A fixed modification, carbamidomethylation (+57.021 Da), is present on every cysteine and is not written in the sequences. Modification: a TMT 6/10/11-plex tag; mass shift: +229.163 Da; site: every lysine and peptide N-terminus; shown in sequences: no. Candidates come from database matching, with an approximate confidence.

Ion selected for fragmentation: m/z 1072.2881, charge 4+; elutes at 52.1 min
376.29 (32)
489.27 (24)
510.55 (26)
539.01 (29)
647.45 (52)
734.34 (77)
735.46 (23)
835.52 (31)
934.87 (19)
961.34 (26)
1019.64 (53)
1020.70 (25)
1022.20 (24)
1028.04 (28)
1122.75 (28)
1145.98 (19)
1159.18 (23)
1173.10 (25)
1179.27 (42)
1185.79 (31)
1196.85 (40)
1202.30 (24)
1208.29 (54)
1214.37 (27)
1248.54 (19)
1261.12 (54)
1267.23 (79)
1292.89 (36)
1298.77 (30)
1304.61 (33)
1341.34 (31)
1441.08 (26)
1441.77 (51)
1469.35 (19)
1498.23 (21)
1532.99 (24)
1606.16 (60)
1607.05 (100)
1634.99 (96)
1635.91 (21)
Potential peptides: {"SGGASEPLLPHQPSLETQLYCGQAEGGSEGPSTSGTLK": "90%"}
Elemental formula: C177[13C]8H295N47[15N]2O65S
Mass error: +0.4 ppm
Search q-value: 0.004
Protein's organism: Mus musculus
Neutral mass: 4285.123 Da
Residues whose order the peaks leave open: S1-C21, G22-E25, G27-E29, P31-S32, G35-T36
Explained peaks: y1 376.29, y2 489.27, y4 647.45, y5 734.34, y6 835.52, y8 1019.64, y8++ 510.55, y9++ 539.01, b21++ 1248.54, b25++ 1441.08, b26++ 1469.35, b29++ 1606.16, b20-H2O++ 1159.18, y5 iso1 735.46, y8 iso1 1020.70

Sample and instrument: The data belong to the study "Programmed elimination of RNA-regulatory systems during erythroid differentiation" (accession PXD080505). Species listed for the study: Homo sapiens and Mus musculus. Proteolysis: trypsin. Fragmentation by CID. Low-resolution MS/MS; allow 0.5 m/z on fragment masses.